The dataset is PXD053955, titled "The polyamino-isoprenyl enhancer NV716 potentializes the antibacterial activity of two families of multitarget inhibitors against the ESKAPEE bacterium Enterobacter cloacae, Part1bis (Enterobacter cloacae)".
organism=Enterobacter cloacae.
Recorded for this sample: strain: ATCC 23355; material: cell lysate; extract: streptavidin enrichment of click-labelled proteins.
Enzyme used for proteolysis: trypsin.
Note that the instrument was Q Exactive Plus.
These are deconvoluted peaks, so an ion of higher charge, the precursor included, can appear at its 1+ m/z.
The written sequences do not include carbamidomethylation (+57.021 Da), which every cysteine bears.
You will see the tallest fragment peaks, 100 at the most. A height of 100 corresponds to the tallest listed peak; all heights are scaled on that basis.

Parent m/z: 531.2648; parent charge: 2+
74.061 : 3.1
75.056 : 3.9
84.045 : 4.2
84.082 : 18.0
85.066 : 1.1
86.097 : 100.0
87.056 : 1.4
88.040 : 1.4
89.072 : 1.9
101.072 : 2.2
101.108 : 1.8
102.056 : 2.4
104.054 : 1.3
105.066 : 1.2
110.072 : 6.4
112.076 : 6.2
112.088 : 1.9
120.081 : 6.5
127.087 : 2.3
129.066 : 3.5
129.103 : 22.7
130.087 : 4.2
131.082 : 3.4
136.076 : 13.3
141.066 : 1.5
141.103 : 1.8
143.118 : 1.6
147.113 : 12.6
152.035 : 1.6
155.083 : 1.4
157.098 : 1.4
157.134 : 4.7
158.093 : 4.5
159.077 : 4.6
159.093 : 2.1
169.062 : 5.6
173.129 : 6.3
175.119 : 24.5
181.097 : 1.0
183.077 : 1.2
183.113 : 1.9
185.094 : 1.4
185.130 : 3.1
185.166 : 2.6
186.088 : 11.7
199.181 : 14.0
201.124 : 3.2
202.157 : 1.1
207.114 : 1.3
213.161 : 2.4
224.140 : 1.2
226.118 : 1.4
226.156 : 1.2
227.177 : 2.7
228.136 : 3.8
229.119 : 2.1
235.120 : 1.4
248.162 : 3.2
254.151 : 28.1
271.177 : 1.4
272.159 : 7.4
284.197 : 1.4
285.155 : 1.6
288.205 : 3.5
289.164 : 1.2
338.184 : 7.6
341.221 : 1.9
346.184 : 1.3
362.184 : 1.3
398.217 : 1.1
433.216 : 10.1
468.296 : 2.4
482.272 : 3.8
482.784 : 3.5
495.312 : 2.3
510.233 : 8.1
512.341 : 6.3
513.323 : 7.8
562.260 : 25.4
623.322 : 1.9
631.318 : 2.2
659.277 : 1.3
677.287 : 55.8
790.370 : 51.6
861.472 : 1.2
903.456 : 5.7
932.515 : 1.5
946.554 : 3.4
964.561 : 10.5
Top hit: ASIIDESNGR (confidence 99%)
Chemical formula: C42H72N14O18
Mass error: +0.1 ppm
Backbone bonds with an ion: 7 of 9
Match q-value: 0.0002
Measured neutral mass: 1060.515 Da
Assignments: 84.045 immonium E-H2O; 86.097 immonium L/I; 87.056 immonium N; 88.040 immonium D; 102.056 immonium E; 112.088 immonium R-NH3; 131.082 a2; 141.066 b2-H2O; 158.093 y1-NH3; 159.077 b2; 173.129 int. SI-CO; 175.119 y1; 183.113 int. SI-H2O; 199.181 int. II-CO; 201.124 int. SI; 227.177 int. II; 229.119 int. ID; 254.151 b3-H2O; 272.159 b3; 346.184 y3; 433.216 y4; 562.260 y5; 659.277 y6-H2O; 677.287 y6; 790.370 y7; 903.456 y8